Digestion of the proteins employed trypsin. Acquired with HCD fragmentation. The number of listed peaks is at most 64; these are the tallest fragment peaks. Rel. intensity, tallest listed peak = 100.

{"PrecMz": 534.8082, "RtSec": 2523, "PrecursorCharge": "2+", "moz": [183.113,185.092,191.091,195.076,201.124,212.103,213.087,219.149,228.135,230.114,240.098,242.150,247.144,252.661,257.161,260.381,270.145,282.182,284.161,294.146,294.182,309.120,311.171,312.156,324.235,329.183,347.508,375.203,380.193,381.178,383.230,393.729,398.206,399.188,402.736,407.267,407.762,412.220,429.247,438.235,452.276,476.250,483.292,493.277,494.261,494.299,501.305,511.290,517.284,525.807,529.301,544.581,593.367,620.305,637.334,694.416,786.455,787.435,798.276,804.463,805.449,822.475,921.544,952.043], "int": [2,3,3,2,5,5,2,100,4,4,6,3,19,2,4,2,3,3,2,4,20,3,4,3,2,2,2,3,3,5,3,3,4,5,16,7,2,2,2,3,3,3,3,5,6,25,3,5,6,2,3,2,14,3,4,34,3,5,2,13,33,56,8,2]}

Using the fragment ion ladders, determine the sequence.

Precursor m/z 534.8082 at 2+ works out to 1067.602 Da neutral mass.

y ions, from the C-terminus, starting at water plus a proton (19.018):
y2 294.182: +275.164 = possibly F + K
y3 407.267: +113.085 = L/I
y4 494.299: +87.032 = S
y5 593.367: +99.068 = V
y6 694.416: +101.049 = T
y7 822.475: +128.059 = Q
y8 921.544: +99.069 = V
Final y -> MH+: 147.07 = F

In the b series, reading runs from the N-terminus and begins at a proton (1.007):
b2 247.144: +246.137 = possibly F + V
b3 375.203: +128.059 = Q
b4 476.250: +101.047 = T

That gives FVQTVSL[275.164]; these steps do not settle the rest. I and L are not distinguished.

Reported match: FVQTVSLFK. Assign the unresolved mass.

FK accounts for the 275.164 gap (calc. 275.163).
Its calculated mass is 1067.602 Da, and the precursor gives 1067.602.

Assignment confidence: 0.99
Interpreted peaks: int TV-18 at 183.113 | int TV at 201.124 | int QT-18 at 212.103 | a2 at 219.149 | int VQ at 228.135 | int QT at 230.114 | b2 at 247.144 | y2 at 294.182 | int VQT-18 at 311.171 | int VQT at 329.183 | b3 at 375.203 | y7-18^2 at 402.736 | y3 at 407.267 | b4 at 476.250 | y4 at 494.299 | precursor-18^2 at 525.807 | y5 at 593.367 | y6 at 694.416 | y7-18 at 804.463 | y7-17 at 805.449 | y7 at 822.475 | y8 at 921.544